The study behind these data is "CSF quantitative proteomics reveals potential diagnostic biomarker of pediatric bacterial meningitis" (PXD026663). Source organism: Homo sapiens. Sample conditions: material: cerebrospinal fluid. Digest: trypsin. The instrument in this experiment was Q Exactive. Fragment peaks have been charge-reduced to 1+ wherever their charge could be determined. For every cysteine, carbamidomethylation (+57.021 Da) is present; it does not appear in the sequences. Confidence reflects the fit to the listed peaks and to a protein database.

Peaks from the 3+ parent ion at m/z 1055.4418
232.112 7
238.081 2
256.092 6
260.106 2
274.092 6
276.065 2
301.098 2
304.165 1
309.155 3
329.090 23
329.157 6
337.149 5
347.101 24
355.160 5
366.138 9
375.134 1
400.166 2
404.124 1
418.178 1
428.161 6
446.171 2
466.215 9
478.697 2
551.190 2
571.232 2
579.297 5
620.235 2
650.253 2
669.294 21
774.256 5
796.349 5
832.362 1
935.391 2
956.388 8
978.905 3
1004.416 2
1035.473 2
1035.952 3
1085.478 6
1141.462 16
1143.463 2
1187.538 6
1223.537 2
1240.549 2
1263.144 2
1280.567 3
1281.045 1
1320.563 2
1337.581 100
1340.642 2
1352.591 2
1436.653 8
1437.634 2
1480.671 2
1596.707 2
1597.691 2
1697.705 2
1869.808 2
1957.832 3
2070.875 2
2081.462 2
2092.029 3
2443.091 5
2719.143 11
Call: EGCVCDAGFVLSGDTCVPVGQCGCLHD[Dehydrated]GR
Estimated probability: 85%
Precursor error: -0.1 ppm
Explained intensity: 74%
Backbone bonds with an ion: 15 of 28
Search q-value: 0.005
Source protein: IgGFc-binding protein (FCGBP, Q9Y6R7)
Protein positions: 4771-4799
Neutral mass: 3163.304 Da
Residues whose order the peaks leave open: E1-C3, C5-L11, G13-D14, G20-Q21, G23-C24, D27-R29
Explained peaks:
| m/z | ion |
|---|---|
| 232.112 | CV-CO internal |
| 260.106 | CV internal |
| 276.065 | CD internal |
| 304.165 | GFV internal |
| 329.090 | b3-H2O |
| 329.157 | y3 |
| 347.101 | b3 |
| 375.134 | VCD internal |
| 404.124 | CDAG internal |
| 418.178 | a4 |
| 428.161 | b4-H2O |
| 446.171 | b4 |
| 466.215 | y4 |
| 478.697 | y8²⁺ |
| 571.232 | y10²⁺ |
| 579.297 | y5 |
| 669.294 | y12²⁺ |
| 774.256 | b7-H2O |
| 796.349 | y7 |
| 935.391 | y17²⁺ |
| 956.388 | y8 |
| 978.905 | y18²⁺ |
| 1141.462 | y10 |
| 1240.549 | y11 |
| 1320.563 | y12-NH3 |
| 1337.581 | y12 |
| 1436.653 | y13 |
| 1596.707 | y14 |
| 1697.705 | y15 |
| 1869.808 | y17 |
| 2719.143 | y25 |